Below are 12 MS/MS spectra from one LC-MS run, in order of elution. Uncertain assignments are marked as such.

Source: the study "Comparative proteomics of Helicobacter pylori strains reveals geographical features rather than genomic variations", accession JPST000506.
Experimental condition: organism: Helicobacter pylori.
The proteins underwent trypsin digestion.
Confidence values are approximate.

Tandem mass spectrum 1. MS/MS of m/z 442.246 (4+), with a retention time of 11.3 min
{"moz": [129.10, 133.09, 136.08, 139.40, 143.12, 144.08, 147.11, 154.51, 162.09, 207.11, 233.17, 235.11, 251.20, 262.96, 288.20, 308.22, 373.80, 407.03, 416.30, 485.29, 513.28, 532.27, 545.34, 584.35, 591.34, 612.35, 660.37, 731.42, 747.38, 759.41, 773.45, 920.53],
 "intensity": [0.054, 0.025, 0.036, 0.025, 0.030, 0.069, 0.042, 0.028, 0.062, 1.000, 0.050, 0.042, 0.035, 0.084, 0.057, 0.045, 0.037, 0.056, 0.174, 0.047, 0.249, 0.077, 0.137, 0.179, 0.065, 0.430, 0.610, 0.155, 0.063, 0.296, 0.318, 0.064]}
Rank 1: SFIRDGAVFLDEIRK
ID confidence: 0.99
Modified residues: none
Elemental formula: C80H128N22O23
Assignments:
mz,ion
207.11,a2+
660.37,y5+
773.45,y6+
416.30,y3+
545.34,y4+
920.53,y7+
747.38,b7+
129.10,y1-H2O+
147.11,y1+
235.11,b2+

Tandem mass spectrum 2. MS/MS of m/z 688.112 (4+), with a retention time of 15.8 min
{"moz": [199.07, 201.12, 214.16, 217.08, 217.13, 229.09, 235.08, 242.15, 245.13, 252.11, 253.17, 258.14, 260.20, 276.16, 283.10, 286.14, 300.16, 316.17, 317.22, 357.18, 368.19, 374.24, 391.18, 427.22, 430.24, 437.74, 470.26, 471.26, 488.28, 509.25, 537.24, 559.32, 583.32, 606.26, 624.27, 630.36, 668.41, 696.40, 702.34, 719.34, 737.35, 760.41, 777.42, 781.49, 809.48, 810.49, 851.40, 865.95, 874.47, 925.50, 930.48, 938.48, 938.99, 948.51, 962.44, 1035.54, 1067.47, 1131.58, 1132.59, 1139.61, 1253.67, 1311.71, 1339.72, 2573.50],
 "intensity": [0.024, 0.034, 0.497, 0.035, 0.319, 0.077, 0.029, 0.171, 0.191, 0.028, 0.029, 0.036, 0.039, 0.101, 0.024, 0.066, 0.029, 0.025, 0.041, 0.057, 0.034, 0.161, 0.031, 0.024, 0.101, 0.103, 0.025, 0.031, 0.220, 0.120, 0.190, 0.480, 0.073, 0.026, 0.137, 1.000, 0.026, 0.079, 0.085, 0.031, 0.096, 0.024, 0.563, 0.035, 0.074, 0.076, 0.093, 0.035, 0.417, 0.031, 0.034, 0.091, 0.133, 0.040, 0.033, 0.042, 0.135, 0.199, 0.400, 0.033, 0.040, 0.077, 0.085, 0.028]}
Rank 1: DAINHSLNTDILRPVSEPFAANGGLK
ID confidence: 0.90
Modified residues: none
Elemental formula: C120H193N35O39
Assignments:
mz,ion
630.36,y7+
777.42,y8+
559.32,y6+
874.47,y9+
217.13,internal-PF-CO
488.28,y5+
1131.58,b21++
245.13,internal-PF
374.24,y4+
938.99,b17++ isotope
437.74,y9++
938.48,b17++
229.09,internal-NGG
317.22,y3+
260.20,y2+
217.08,internal-TD
201.12,internal-SL
471.26,y5-NH3+
300.16,b3+
252.11,internal-NH
316.17,internal-PFA
760.41,y8-NH3+
199.07,internal-TD-H2O

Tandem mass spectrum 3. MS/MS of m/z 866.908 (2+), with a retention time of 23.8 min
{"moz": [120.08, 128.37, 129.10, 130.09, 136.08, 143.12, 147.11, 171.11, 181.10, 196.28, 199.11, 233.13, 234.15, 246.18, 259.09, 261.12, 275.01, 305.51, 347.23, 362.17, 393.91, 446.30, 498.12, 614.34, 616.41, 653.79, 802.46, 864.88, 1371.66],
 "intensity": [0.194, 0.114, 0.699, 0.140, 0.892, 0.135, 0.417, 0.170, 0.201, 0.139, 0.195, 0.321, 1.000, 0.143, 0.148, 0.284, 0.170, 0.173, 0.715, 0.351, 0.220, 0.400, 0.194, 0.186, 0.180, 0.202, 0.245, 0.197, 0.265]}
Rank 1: YPTMFMC[Carbamidomethyl]ADAVVISK
ID confidence: 0.99
Modified residues: carbamidomethylation on C7
Elemental formula: C77H121N17O22S3
Assignments:
mz,ion
234.15,y2+
136.08,immonium Y
347.23,y3+
129.10,y1-H2O+
147.11,y1+
446.30,y4+
362.17,b3+
233.13,a2+
261.12,b2+
1371.66,y12+
802.46,y8+
181.10,internal-PT-H2O
199.11,internal-PT
120.08,immonium F
616.41,y6+
171.11,internal-AV
130.09,y1-NH3+
143.12,internal-AV-CO

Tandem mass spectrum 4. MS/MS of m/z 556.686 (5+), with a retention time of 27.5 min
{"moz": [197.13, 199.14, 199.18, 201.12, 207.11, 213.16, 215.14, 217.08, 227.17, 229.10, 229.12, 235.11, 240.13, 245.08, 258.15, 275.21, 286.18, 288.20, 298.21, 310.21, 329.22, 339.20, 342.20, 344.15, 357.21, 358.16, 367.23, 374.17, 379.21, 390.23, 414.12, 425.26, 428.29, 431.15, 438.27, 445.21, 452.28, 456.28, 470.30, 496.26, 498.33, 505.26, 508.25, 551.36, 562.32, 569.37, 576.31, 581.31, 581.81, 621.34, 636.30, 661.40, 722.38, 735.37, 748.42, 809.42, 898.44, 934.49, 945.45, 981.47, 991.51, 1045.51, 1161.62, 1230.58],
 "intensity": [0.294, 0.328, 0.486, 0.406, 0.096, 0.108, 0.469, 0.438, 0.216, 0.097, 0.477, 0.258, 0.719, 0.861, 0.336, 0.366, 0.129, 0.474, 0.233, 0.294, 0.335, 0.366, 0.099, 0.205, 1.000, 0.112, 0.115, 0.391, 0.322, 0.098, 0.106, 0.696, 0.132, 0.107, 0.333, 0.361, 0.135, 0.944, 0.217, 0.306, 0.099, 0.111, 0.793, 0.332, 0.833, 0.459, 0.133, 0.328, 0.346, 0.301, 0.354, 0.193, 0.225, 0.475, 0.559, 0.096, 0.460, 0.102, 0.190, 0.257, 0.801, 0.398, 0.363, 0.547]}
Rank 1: ASVVVIIDEVDSNNYGLGGESVHHLR
ID confidence: 0.90
Modified residues: none
Elemental formula: C120H191N35O41
Assignments:
mz,ion
357.21,b4+
456.28,b5+
245.08,internal-DE
562.32,y4+
991.51,y9+
240.13,b3-H2O+
425.26,y3+
748.42,y6+
199.18,internal-II-CO
229.12,internal-ID
288.20,y2+
569.37,b6+
217.08,internal-ES
201.12,internal-ID-CO
339.20,b4-H2O+
1161.62,y11+
581.81,y11++ isotope
258.15,b3+
329.22,a4+
438.27,b5-H2O+
551.36,b6-H2O+
581.31,y11++
199.14,internal-VV
496.26,y9++
298.21,internal-VVV
227.17,internal-II
344.15,internal-DEV
428.29,a5+
286.18,internal-SVV
358.16,internal-IDE
213.16,internal-VI
431.15,internal-DSNN
934.49,y8+
342.20,internal-IID
229.10,internal-NN
Looks chimeric with: LTLLGQFYVMDDKK (3+), giving b2+ 215.14, y2+ 275.21, y3+ 390.23, b5+ 498.33, y4+ 505.26, y5+ 636.30, y6+ 735.37, y7+ 898.44, y8+ 1045.51, y10+ 1230.58

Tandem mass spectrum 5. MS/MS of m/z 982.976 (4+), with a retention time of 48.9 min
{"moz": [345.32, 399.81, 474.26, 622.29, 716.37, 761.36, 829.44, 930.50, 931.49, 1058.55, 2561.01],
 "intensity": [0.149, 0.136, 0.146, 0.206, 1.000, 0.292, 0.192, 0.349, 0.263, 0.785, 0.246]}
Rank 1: KNNPYSPQGIETNYYLNQNNYNQIQTINQELGR
ID confidence: 0.60
Assignments:
mz,ion
716.37,y6+
1058.55,y9+
930.50,y8+
931.49,y8+ isotope
829.44,y7+
474.26,y4+

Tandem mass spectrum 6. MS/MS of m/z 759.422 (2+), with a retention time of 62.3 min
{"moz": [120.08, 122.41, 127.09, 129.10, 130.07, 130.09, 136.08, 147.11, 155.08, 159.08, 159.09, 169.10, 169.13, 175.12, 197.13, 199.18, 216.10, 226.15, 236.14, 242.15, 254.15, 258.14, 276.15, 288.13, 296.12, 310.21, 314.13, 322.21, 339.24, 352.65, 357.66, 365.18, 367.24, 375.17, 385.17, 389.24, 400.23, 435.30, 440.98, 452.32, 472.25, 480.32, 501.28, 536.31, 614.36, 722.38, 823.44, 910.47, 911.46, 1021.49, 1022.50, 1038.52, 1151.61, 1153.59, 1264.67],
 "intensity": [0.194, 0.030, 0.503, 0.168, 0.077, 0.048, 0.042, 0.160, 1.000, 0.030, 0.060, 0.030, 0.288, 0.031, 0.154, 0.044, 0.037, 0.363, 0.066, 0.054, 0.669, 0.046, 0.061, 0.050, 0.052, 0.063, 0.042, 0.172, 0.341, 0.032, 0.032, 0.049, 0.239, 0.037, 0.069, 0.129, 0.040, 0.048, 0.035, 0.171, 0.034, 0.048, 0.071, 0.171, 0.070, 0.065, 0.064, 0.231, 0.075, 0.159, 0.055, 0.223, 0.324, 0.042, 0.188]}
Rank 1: GPVLLQSTWFLEK
ID confidence: 0.99
Modified residues: none
Elemental formula: C73H112N16O19
Assignments:
mz,ion
155.08,b2+
254.15,b3+
127.09,a2+
226.15,a3+
339.24,a4+
1151.61,y9+
169.13,internal-PV-CO
367.24,b4+
910.47,y7+
1038.52,y8+
120.08,immonium F
536.31,y4+
452.32,a5+
129.10,y1-H2O+
147.11,y1+
197.13,internal-PV
389.24,y3+
911.46,y7+ isotope
236.14,b3-H2O+
722.38,y5+
823.44,y6+
310.21,internal-PVL
276.15,y2+
159.09,immonium W
242.15,internal-LQ
288.13,internal-TW
480.32,b5+
130.09,y1-NH3+
258.14,y2-H2O+
216.10,internal-QS
375.17,internal-STW

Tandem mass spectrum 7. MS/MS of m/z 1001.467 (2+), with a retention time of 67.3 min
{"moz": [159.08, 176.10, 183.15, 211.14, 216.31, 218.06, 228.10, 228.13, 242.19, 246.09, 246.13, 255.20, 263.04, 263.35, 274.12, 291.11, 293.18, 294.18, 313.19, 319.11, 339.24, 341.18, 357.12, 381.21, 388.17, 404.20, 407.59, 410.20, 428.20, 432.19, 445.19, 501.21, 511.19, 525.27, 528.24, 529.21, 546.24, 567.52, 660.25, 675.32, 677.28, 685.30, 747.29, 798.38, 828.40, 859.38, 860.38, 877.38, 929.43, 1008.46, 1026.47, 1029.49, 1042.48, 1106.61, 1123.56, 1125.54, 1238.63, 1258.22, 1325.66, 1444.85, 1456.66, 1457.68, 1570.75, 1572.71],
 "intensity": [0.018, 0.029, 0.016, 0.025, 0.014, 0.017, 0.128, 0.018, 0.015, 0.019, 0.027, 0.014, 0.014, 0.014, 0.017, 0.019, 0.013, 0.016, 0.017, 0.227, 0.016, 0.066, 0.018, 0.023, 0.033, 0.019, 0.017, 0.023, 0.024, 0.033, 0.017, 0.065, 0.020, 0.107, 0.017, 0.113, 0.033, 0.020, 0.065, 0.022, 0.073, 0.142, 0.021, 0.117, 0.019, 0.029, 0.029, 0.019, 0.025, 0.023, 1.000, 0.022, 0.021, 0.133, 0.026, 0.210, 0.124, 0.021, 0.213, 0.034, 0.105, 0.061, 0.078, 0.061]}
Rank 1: TGC[Carbamidomethyl]LNMSLVPMLC[Carbamidomethyl]GSSFK
ID confidence: 0.99
Modified residues: carbamidomethylation on C3 and carbamidomethylation on C13
Elemental formula: C84H140N22O26S4
Assignments:
mz,ion
1026.47,y9+
319.11,b3+
1325.66,y12+
1125.54,y10+
685.30,y6+
1238.63,y11+
798.38,y7+
529.21,b5-NH3+
525.27,y5+
1570.75,y14+
677.28,b6+
660.25,b6-NH3+
388.17,internal-C[Carbamidomethyl]LN
432.19,b4+
546.24,b5+
860.38,b8-H2O+ isotope
859.38,b8-H2O+
246.13,internal-C[Carbamidomethyl]L-CO
929.43,y8+
381.21,y3+
1008.46,y9-H2O+
747.29,b7-NH3+
291.11,a3+
246.09,internal-NM
877.38,b8+
404.20,a4+
159.08,b2+
228.13,internal-LN
218.06,internal-GC[Carbamidomethyl]
274.12,internal-C[Carbamidomethyl]L
445.19,internal-GC[Carbamidomethyl]LN
294.18,y2+

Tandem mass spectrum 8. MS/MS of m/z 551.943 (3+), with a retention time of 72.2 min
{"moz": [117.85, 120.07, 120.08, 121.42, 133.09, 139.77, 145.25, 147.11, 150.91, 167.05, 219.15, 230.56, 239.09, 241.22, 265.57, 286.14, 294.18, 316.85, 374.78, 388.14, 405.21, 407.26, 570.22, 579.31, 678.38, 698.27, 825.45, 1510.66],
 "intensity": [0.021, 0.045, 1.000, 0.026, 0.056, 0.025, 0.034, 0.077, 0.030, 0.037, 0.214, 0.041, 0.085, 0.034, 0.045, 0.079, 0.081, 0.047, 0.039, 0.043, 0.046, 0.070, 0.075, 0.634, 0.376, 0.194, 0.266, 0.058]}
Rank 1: AGTGGDEAGIFVGDLFK
ID confidence: 0.90
Modified residues: none
Elemental formula: C74H112N18O25
Assignments:
mz,ion
120.08,immonium F
579.31,y5+
678.38,y6+
825.45,y7+
698.27,b9-H2O+
294.18,y2+
286.14,internal-GDL
147.11,y1+
570.22,b7-H2O+
407.26,y3+

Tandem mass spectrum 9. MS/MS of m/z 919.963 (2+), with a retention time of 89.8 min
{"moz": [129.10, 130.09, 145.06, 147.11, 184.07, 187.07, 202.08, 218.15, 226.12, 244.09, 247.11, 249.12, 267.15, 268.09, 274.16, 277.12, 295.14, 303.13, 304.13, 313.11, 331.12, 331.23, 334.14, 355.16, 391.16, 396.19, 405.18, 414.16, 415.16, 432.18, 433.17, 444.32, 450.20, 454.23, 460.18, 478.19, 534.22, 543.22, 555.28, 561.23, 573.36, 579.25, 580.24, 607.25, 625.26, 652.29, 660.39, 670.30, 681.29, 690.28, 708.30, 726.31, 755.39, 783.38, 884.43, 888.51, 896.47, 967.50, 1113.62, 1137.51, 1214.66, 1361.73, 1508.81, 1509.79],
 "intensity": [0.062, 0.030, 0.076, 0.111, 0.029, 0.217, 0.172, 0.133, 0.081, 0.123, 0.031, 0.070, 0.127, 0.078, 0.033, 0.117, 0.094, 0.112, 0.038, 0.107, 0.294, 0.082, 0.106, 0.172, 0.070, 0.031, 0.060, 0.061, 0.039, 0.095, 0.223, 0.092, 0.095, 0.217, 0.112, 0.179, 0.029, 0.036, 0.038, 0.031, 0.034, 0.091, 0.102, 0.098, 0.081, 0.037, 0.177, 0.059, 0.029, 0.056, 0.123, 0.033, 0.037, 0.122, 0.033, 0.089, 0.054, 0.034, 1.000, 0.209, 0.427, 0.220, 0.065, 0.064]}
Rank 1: SGGEFFTPQEVSELLAK
ID confidence: 0.99
Modified residues: none
Elemental formula: C83H127N19O28
Assignments:
mz,ion
1113.62,y10+
1214.66,y11+
331.12,b4+
1361.73,y12+
187.07,internal-GE
454.23,internal-PQEV
478.19,b5+
660.39,y6+
202.08,b3+
355.16,internal-PQE
218.15,y2+
267.15,internal-FF-CO
244.09,internal-GGE
708.30,b7-H2O+
277.12,internal-EF
460.18,b5-H2O+
303.13,a4+
147.11,y1+
313.11,b4-H2O+
334.14,internal-GEF
607.25,b6-H2O+
450.20,a5+
295.14,internal-FF
444.32,y4+
888.51,y8+
331.23,y3+
625.26,b6+
226.12,internal-PQ
145.06,b2+
391.16,internal-GGEF
249.12,internal-FT
1508.81,y13+
1509.79,y13+ isotope
129.10,y1-H2O+
670.30,internal-PQEVSE
304.13,a4+ isotope
573.36,y5+
726.31,b7+
396.19,internal-FFT
130.09,y1-NH3+
184.07,b3-H2O+

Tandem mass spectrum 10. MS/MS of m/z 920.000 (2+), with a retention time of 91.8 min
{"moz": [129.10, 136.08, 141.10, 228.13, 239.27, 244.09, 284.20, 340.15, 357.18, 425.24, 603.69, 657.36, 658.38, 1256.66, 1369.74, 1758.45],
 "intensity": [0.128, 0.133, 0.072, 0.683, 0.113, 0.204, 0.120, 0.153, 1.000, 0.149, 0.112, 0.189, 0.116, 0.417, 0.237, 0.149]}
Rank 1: LNEILDSNAIVYYLAK
ID confidence: 0.90
Modified residues: none
Elemental formula: C85H135N19O26
Assignments:
mz,ion
357.18,b3+
228.13,b2+
1256.66,y11+
1369.74,y12+
244.09,internal-NE
657.36,y5+
340.15,b3-NH3+
136.08,immonium Y
129.10,y1-H2O+
284.20,internal-AIV
658.38,y5+ isotope

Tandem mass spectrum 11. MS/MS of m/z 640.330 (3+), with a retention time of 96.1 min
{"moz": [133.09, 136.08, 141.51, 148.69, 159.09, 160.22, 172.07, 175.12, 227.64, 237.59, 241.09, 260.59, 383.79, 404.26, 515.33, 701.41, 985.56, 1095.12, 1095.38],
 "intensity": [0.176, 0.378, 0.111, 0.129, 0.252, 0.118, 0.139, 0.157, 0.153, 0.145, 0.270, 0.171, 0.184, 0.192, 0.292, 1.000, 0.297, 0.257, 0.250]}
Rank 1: NGSIAYNDVGNLWNIIR
ID confidence: 0.90
Modified residues: none
Elemental formula: C85H131N25O26
Assignments:
mz,ion
701.41,y5+
136.08,immonium Y
985.56,y8+
515.33,y4+
241.09,b3-H2O+
159.09,immonium W
175.12,y1+
172.07,b2+

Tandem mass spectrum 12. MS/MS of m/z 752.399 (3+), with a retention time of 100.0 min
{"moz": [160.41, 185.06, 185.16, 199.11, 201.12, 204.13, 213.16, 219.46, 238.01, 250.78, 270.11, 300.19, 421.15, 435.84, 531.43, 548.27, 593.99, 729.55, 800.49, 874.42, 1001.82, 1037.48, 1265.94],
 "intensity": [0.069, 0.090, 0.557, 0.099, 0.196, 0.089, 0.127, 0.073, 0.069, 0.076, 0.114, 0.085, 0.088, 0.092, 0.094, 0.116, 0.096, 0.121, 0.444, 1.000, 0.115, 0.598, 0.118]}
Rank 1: VISLLETYLSVYPTQEASNK
ID confidence: 0.90
Modified residues: none
Elemental formula: C102H163N23O34
Assignments:
mz,ion
874.42,y8+
1037.48,y9+
185.16,a2+
201.12,internal-IS
213.16,b2+
548.27,y5+
199.11,internal-PT
300.19,b3+